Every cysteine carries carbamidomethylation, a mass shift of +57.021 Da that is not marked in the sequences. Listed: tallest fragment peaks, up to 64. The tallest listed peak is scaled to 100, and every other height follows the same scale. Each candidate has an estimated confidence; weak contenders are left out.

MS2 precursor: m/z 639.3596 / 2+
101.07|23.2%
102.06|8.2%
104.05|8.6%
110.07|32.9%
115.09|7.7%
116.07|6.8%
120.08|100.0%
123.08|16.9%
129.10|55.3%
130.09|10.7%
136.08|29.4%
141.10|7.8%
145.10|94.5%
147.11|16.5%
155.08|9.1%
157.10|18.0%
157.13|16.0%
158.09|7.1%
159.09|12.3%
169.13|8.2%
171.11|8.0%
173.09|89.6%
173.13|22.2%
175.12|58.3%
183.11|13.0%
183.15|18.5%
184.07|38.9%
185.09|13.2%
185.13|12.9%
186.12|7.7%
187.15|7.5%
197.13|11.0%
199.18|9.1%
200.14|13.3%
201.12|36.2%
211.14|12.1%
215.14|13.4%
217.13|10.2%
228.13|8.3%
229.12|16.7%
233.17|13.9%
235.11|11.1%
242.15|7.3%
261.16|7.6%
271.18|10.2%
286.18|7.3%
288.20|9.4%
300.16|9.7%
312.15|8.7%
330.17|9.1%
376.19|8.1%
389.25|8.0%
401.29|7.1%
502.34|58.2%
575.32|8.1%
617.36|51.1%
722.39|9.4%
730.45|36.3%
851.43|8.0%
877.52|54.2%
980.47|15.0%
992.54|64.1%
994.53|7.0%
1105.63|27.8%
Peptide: TALDFIDTLIR, probability 99%
Modifications: none
Molecular formula: C58H96N14O18
Precursor error: +1.5 ppm
Matched intensity: 63%
Bond coverage: 9 of 10
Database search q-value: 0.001
Species: Neurospora crassa
Neutral mass: 1276.705 Da
Termini: one end was not made by the enzyme
Fragment annotation: imm. F (120.08) | a2 (145.10) | b2-H2O (155.08) | AL-CO internal (157.13) | y1-NH3 (158.09) | b2 (173.09) | y1 (175.12) | AL internal (185.13) | TL-CO internal (187.15) | TL-H2O internal (197.13) | LD-CO internal (201.12) | TL internal (215.14) | LD internal (229.12) | FI-CO internal (233.17) | FI internal (261.16) | y2-NH3 (271.18) | b3 (286.18) | y2 (288.20) | ALD internal (300.16) | IDT-H2O internal (312.15) | IDT internal (330.17) | LDF internal (376.19) | y3 (401.29) | y4 (502.34) | y5 (617.36) | y6 (730.45) | y7 (877.52) | y8 (992.54) | y9 (1105.63)

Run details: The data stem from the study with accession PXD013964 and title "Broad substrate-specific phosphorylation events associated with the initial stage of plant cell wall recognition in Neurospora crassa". Source organism: Neurospora crassa. Conditions of this sample: strain: FGSC 2489; genotype: wild type; medium: Vogel's salts, pre-grown on 2% sucrose; treatment: cellobiose; dose: 0.5%; time: 2 minute. The protease here was trypsin. The peptides were measured on Q Exactive.